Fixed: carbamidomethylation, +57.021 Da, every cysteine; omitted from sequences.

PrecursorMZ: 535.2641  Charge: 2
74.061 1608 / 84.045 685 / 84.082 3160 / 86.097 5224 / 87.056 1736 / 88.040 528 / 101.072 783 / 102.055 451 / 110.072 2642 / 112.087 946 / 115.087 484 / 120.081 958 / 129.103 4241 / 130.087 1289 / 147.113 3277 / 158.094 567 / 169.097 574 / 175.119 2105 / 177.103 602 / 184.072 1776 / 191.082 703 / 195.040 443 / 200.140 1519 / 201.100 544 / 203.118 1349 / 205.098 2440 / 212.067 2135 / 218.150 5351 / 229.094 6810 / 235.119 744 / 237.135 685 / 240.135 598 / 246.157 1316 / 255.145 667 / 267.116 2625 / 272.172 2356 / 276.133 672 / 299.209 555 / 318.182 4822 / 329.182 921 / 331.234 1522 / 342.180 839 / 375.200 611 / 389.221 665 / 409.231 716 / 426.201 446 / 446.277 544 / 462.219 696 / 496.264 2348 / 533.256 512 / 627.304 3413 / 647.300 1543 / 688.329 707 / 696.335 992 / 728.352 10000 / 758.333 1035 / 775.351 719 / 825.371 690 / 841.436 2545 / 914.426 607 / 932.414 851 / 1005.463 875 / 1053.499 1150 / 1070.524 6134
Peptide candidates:
1. NNITMSHPR - 0.99
Modifications: none | Precursor error: +0.2 ppm | Intensity explained: 44% | From protein: Pup--protein ligase (pafA, A0ABY3Z9S6) | Neutral mass: 1068.514 Da | Stretches of unproven order: none
What each peak is: 728.352 = y6, 229.094 = b2, 86.097 = imm. L/I, 627.304 = y5, 110.072 = imm. H, 841.436 = y7, 272.172 = y2, 496.264 = y4, 212.067 = b2-17, 175.119 = y1, 87.056 = a1, 74.061 = imm. T, 112.087 = imm. R-17, 329.182 = internal NIT, 342.180 = b3, 235.119 = internal HP, 409.231 = y3, 255.145 = y2-17, 158.094 = y1-17, 201.100 = a2, 426.201 = b4-17

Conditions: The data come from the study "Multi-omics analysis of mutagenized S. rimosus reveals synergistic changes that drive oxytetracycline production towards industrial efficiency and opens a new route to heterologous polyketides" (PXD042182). The sample is from Streptomyces rimosus subsp. rimosus. Conditions of this sample: material: cells. Proteins were subjected to digestion with trypsin. Instrument used: Q Exactive HF. Peaks come from MaxQuant's processed lists, in which most multiply charged fragments are given as 1+.